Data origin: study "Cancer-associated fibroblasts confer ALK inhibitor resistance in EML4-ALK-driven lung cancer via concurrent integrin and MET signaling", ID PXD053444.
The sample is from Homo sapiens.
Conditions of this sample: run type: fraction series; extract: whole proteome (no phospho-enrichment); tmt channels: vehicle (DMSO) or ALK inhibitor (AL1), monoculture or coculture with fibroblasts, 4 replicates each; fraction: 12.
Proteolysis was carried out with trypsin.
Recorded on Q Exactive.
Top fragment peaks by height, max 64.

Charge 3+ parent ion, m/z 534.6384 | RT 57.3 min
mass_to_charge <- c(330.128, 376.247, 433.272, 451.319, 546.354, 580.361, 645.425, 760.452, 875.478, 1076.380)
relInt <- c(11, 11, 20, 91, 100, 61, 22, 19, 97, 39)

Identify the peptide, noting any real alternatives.
[TMTpro]-AGLVDDFEK[TMTpro], 0.99

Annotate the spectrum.
int(VDD) at 330.128, b1 at 376.247, b2 at 433.272, y1 at 451.319, b3 at 546.354, y2 at 580.361, b4 at 645.425, b5 at 760.452, b6 at 875.478

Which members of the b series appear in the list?
b1, b2, b3, b4, b5 and b6.

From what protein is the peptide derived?
ATP synthase peripheral stalk subunit d, mitochondrial (ATP5PD, O75947), residues 64 to 72.

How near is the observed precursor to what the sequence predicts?
A theoretical m/z of 534.6392 puts the error at -1.5 ppm.